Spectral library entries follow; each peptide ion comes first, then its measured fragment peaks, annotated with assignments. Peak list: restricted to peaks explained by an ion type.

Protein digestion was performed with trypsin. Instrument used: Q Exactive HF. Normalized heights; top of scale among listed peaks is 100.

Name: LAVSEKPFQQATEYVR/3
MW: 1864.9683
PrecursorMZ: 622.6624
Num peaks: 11
120.0809 51 imm(F)
136.0762 47 imm(Y)
157.1339 100 a2+
175.1192 73 y1+
185.1285 78 b2+
437.2520 28 y3+
500.2786 16 b5+
667.3409 40 y5+
738.3735 47 y6+
866.4432 24 y7+
1238.6200 83 y10+
Estimated probability: 0.99

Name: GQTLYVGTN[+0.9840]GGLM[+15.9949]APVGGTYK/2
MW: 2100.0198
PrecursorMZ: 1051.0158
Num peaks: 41
129.1023 17 y1-H2O+
130.0863 6 y1-NH3+
136.0756 51 imm(Y)
147.1131 7 y1+
169.0606 10 b2-NH3+
169.1332 9 PV-CO internal
186.0873 40 b2+
187.1439 18 TL-CO internal
197.1285 9 PV internal
215.1390 33 TL internal
235.1438 17 YV-CO internal
249.1596 11 LY-CO internal
254.1498 8 PVG internal
263.1387 10 YV internal
269.1241 66 b3-H2O+
270.1073 8 b3-NH3+
277.1534 10 LY internal
287.1343 53 b3+
310.1756 10 y2+
311.1719 7 PVGG internal
360.1902 8 TLY-H2O internal
372.2243 7 a4+
378.2029 19 TLY internal
382.2085 32 b4-H2O+
400.2180 11 b4+
412.2218 7 PVGGT internal
468.2433 9 y4+
518.2618 10 y10-NH3++
525.2663 36 y5+
545.2704 10 b5-H2O+
703.3781 12 y7-H2O+
721.3874 100 y7+
792.4258 34 y8+
875.4566 15 y9-CH4SO+
939.4543 8 y9+
1102.5865 21 y12-CH4SO+
1166.5911 16 y12+
1281.6068 8 y13+
1375.6832 19 y15-CH4SO+
1439.6794 15 y15+
1474.7450 8 y16-CH4SO+
Estimated probability: 0.98

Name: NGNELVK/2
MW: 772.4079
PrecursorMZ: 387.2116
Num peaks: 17
129.1024 67 y1-H2O+
130.0864 81 y1-NH3+
147.1126 100 y1+
155.0448 26 b2-NH3+
172.0720 12 b2+
215.1387 8 EL-CO internal
228.1702 10 y2-H2O+
243.1340 12 EL internal
244.0921 11 NE internal
246.1813 60 y2+
269.0887 7 b3-NH3+
301.1143 22 GNE internal
357.1755 15 NEL internal
359.2675 16 y3+
470.2972 14 y4-H2O+
488.3061 14 y4+
659.3661 19 y6+
Estimated probability: 0.99